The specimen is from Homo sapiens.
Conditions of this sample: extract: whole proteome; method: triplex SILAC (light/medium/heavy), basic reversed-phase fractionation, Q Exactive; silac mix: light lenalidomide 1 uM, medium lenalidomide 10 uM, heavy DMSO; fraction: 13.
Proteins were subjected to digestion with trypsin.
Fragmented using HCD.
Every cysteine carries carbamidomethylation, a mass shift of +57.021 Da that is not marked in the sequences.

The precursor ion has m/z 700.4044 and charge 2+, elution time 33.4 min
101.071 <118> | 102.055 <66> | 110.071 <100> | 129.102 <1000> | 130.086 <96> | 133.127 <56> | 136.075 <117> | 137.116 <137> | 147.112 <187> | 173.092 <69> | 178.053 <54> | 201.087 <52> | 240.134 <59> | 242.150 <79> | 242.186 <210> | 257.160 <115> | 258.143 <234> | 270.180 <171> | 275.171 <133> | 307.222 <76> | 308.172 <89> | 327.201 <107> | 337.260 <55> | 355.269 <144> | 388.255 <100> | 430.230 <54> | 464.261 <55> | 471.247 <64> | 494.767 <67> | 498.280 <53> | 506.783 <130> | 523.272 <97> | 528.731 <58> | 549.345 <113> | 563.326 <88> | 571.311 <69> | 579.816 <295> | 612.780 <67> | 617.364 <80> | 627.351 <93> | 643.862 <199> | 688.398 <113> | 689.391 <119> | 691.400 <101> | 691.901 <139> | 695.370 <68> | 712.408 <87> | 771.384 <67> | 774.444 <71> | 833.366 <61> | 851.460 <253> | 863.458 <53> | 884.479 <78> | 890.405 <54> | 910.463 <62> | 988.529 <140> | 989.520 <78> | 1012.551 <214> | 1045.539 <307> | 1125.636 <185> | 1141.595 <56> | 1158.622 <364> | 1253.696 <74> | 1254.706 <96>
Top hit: IKLGHYATQLQK
Confidence: 99%
Modifications: none | Molecular formula: C64H106N18O17 | Calculated mass: 1398.7983 Da | Error: -2.9 ppm | Source protein: Signal transducer and activator of transcription 5A (STAT5A, P42229) | Residues: 85-96 | Protein's organism: Homo sapiens | Residues the ladder does not order: T8-Q9
Labelled peaks: y1-H2O = 129.102 | y10 = 1158.622 | y9 = 1045.539 | y10++ = 579.816 | y7 = 851.460 | y2-NH3 = 258.143 | b9 = 1012.551 | b2 = 242.186 | y11++ = 643.862 | y1 = 147.112 | b10 = 1125.636 | b3 = 355.269 | y8 = 988.529 | prec-H2O++ iso1 = 691.901 | y2 = 275.171 | b9++ = 506.783 | imm Q = 101.071 | imm Y = 136.075 | y2-H2O = 257.160 | b5 = 549.345 | y6 = 688.398 | prec-H2O++ = 691.400 | imm H = 110.071 | y3 = 388.255 | y9++ = 523.272 | b11 iso1 = 1254.706 | y1-NH3 = 130.086 | b11++ = 627.351 | internal-LGH = 308.172 | b10++ = 563.326 | b6 = 712.408 | y5 = 617.364 | internal-QL = 242.150 | b11 = 1253.696 | internal-AT = 173.092 | y8++ = 494.767 | y10-NH3 = 1141.595 | b3-H2O = 337.260